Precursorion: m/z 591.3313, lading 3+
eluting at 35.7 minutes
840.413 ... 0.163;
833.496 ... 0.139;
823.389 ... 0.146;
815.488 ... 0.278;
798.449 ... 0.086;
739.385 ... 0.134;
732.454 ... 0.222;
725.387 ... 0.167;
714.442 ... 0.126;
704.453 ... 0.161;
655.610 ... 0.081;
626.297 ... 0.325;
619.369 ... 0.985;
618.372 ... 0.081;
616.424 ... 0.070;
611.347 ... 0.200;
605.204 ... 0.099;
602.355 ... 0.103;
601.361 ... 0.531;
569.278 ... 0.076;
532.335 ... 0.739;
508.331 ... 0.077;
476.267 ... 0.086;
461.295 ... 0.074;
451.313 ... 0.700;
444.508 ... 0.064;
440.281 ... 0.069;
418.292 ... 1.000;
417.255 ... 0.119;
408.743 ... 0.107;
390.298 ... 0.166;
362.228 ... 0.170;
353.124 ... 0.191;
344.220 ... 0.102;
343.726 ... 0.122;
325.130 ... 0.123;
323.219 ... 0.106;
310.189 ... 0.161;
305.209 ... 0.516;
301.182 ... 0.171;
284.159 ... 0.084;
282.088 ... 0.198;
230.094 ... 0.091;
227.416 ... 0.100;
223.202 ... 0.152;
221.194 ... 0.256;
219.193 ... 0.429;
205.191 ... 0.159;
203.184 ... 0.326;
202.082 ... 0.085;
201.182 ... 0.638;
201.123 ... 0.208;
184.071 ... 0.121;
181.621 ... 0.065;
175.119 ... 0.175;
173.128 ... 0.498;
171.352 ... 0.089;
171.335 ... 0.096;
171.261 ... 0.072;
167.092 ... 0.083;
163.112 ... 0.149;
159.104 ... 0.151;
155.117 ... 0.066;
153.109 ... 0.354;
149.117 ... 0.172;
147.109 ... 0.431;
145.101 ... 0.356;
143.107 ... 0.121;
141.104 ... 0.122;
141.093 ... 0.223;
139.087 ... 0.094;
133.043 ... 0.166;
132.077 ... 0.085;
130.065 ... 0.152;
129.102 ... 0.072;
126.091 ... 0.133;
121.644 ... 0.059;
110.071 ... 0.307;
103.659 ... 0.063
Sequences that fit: {"(+304.21)-INSITVDNC(+57.02)K(+304.21)": "near certain, 99%"}
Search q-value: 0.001
Residues whose order the peaks leave open: none
Explained peaks:
- immonium C(cam), 133.043
- cleaved tag, 305.209
- a1+, 390.298
- b1+, 418.292
- y1+, 451.313
- b2+, 532.335
- b3-H2O+, 601.361
- y2+, 611.347
- b3+, 619.369
- a4+, 704.453
- b4-H2O+, 714.442
- y3+, 725.387
- b4+, 732.454
- b5-H2O+, 815.488
- y4-NH3+, 823.389
- b5+, 833.496
- y4+, 840.413

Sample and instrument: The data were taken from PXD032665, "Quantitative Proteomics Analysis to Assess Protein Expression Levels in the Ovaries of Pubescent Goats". Sampled organism(s): Capra hircus. Conditions of this sample: strain: Anhui white goat; material: ovary; itraq mix: prepubertal and pubertal ovaries. The proteins were cleaved with trypsin. These spectra were measured on Q Exactive HF.